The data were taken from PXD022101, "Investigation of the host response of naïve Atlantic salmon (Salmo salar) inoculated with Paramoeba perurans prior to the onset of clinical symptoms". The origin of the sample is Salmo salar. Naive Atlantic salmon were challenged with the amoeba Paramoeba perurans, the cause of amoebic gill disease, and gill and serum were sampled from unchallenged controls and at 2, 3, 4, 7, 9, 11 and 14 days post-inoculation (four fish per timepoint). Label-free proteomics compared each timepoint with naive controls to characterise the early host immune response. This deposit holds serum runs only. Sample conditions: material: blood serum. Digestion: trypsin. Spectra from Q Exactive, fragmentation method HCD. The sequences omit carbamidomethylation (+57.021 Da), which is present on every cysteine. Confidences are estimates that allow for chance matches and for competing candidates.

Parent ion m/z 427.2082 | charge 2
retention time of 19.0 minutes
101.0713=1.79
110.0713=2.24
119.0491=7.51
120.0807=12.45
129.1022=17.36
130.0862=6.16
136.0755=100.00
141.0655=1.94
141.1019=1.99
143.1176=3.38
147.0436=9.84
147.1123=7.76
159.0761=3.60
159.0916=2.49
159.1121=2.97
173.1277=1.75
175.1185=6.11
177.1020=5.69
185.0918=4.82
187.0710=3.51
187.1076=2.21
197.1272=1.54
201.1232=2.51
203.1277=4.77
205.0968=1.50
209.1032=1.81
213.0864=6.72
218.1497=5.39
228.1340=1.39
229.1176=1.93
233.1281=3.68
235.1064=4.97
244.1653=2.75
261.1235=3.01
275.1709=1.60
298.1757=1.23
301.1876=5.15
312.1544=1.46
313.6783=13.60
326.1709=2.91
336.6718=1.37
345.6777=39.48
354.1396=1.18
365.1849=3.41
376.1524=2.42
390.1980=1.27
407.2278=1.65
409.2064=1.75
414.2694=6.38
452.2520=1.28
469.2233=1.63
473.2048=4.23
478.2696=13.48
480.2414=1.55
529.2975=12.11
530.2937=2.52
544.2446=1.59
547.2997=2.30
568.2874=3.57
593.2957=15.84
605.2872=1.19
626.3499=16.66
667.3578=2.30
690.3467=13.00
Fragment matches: 129.1022: y1-H2O; 130.0862: y1-NH3; 136.0755: imm. Y; 147.1123: y1; 185.0918: int PD-CO; 201.1232: y2-NH3; 213.0864: int PD; 218.1497: y2; 229.1176: int DL; 233.1281: a2; 261.1235: b2; 301.1876: y3-CH4SO; 313.6783: y6-CH4SO(2+); 326.1709: int PDL; 336.6718: y6-H2O(2+); 345.6777: y6(2+); 365.1849: y3; 376.1524: b3; 414.2694: y4-CH4SO; 473.2048: int PDLM(ox); 478.2696: y4; 529.2975: y5-CH4SO; 544.2446: int PDLM(ox)A; 593.2957: y5; 626.3499: y6-CH4SO; 690.3467: y6
Interpretation: YPDLM(ox)AK (99%)
PTMs: oxidation on M5 | Precursor error: -3.9 ppm | Explained intensity: 73% | Stretches of unproven order: none